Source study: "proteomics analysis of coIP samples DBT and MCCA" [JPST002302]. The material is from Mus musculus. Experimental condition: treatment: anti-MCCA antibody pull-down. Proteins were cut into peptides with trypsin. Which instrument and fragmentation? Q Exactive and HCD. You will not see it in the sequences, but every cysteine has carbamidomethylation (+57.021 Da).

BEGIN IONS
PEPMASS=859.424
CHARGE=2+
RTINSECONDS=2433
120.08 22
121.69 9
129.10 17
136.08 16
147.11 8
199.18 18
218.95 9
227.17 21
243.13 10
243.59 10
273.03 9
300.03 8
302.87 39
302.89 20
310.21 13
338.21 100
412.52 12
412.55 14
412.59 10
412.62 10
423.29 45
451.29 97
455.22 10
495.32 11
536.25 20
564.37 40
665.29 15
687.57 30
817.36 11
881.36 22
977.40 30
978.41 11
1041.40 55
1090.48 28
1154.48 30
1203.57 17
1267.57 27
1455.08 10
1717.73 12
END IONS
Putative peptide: [-17.0265]-QLLLLLCSEENM[+15.9949]QK (near certain)
Modified residues: cyclisation to pyroglutamate on the N-terminus and oxidation on M12; Calculated monoisotopic mass: 1716.8426 Da; Cleavages seen: 8 of 13; Protein match: Leucine-rich PPR motif-containing protein, mitochondrial (Lrpprc, Q6PB66); Residues: 683-696; Taxon: Mus musculus; Order not fixed by the main ion series: Q1-L3, S8-E9, N11-Q13
Peaks accounted for: 129.10 = y1-H2O+; 147.11 = y1+; 199.18 = int LL-CO; 227.17 = int LL; 310.21 = a3+; 338.21 = b3+; 423.29 = a4+; 451.29 = b4+; 536.25 = y4+; 564.37 = b5+; 665.29 = y5+; 817.36 = y7-CH4SO+; 881.36 = y7+; 977.40 = y8-CH4SO+; 1041.40 = y8+; 1090.48 = y9-CH4SO+; 1154.48 = y9+; 1203.57 = y10-CH4SO+; 1267.57 = y10+